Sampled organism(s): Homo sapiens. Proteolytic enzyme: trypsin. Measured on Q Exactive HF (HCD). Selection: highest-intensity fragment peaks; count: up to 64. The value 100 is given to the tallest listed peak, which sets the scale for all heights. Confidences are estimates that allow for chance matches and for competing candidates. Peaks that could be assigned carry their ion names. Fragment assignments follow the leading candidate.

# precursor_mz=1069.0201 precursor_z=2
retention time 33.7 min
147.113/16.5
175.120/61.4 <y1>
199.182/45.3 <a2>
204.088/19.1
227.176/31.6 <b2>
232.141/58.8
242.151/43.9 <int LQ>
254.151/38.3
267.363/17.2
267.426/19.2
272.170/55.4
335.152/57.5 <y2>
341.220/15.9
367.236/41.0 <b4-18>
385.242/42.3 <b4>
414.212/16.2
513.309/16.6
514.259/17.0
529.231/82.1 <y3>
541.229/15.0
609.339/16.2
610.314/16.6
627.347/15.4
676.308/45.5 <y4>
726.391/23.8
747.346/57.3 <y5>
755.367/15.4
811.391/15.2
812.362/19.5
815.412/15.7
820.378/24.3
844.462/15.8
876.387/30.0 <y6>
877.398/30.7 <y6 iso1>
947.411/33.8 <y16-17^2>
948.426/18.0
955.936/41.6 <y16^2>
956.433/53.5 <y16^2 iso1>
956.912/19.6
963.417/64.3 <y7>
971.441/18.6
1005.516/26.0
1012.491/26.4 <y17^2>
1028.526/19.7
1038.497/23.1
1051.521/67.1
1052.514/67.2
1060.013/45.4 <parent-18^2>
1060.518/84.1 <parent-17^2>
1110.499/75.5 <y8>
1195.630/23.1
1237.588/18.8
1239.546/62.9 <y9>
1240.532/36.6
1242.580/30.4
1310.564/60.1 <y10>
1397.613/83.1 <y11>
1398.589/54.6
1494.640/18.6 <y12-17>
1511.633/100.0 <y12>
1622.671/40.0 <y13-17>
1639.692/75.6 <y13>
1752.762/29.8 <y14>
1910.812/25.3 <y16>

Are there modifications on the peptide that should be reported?
Yes, it is modified: carbamidomethylation on H16 and carbamidomethylation on C17.

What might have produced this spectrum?
IIGTLQNSAEFSEAFH(+57.02)C(+57.02)R
Estimated probability: 90%

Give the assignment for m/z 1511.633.
The identity of the m/z 1511.633 peak is y12: the last 12 residues (NSAEFSEAFHCR), charge 1+.

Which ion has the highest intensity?
The signal at m/z 1511.633 is annotated y12: the last 12 residues (NSAEFSEAFHCR), charge 1+.

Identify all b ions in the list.
b2 and b4.

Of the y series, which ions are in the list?
y1, y2, y3, y4, y5, y6, y7, y8, y9, y10, y11, y12, y13, y14, y16 and y17.